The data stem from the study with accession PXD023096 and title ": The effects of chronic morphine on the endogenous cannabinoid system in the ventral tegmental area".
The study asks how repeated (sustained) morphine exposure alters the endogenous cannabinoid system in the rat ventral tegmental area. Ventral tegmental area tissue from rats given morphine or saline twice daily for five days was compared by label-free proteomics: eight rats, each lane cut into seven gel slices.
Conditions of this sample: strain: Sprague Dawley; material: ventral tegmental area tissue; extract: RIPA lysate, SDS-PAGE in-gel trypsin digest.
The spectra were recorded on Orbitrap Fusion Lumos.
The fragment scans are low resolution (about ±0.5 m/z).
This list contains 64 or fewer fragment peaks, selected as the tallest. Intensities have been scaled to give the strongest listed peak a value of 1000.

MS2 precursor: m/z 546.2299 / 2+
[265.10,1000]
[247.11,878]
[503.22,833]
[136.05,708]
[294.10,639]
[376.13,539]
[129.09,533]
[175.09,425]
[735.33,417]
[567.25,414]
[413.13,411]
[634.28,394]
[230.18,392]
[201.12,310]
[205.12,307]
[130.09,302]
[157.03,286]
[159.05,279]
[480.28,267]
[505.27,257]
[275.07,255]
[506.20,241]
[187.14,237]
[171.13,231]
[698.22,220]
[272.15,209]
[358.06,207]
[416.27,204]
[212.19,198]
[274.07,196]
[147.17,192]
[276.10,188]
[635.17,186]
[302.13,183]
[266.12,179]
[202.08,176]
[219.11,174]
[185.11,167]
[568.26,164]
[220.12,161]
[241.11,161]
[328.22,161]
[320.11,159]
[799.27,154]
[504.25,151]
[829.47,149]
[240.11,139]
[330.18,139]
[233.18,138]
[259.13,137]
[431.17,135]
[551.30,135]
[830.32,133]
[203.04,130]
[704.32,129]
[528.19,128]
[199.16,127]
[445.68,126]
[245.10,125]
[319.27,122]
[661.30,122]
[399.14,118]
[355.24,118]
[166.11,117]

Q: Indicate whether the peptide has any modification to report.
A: Yes. To report: oxidation on M7.

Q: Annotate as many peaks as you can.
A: 265.10 = a2; 136.05 = imm Y; 294.10 = y2; 376.13 = b3-H2O; 129.09 = y1-H2O; 567.25 = y4; 159.05 = imm W; 480.28 = y3; 275.07 = b2-H2O; 698.22 = y5; 147.17 = y1; 568.26 = y4 isotope; 799.27 = y6

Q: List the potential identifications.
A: EYTMSWM(ox)K 99%